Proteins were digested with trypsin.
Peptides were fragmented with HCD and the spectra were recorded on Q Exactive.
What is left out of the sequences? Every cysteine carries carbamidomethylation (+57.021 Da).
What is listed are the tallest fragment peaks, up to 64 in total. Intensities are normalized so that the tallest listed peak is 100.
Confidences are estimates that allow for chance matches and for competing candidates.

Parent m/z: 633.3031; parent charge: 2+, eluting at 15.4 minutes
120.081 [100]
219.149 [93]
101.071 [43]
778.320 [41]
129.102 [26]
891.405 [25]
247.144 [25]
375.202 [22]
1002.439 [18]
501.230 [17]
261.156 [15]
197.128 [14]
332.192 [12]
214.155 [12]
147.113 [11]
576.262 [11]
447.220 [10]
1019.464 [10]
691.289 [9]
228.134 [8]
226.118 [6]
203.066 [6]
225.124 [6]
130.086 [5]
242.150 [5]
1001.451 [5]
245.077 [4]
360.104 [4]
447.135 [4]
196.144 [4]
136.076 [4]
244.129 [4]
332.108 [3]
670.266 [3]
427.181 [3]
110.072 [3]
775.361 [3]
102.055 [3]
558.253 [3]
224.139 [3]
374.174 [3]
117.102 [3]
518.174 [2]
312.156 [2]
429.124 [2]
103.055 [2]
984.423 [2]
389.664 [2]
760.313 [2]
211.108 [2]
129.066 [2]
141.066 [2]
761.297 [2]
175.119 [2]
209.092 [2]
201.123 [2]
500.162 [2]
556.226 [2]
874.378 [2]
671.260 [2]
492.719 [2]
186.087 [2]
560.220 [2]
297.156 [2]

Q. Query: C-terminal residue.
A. Lysine (K).

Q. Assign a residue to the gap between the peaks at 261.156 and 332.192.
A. A difference of 71.036 is observed; it matches alanine (A), residue mass 71.037.

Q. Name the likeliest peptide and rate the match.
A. FVQLSDEDANK - firm, 99%

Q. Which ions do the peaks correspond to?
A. 147.113: y1; 261.156: y2; 332.192: y3; 447.220: y4; 576.262: y5; 691.289: y6; 778.320: y7; 389.664: y7^2; 891.405: y8; 1019.464: y9; 247.144: b2; 375.202: b3; 129.102: y1-18; 130.086: y1-17; 244.129: y2-17; 558.253: y5-18; 760.313: y7-18; 761.297: y7-17; 874.378: y8-17; 1001.451: y9-18; 1002.439: y9-17; 501.230: y9-18^2; 219.149: a2; 186.087: internal AN; 201.123: internal LS; 203.066: internal SD; 214.155: internal QL-28; 228.134: internal VQ; 242.150: internal QL; 245.077: internal DE; 332.108: internal SDE; 360.104: internal DED; 447.135: internal SDED; 101.071: imm Q; 102.055: imm E; 120.081: imm F

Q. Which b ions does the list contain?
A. b2 and b3.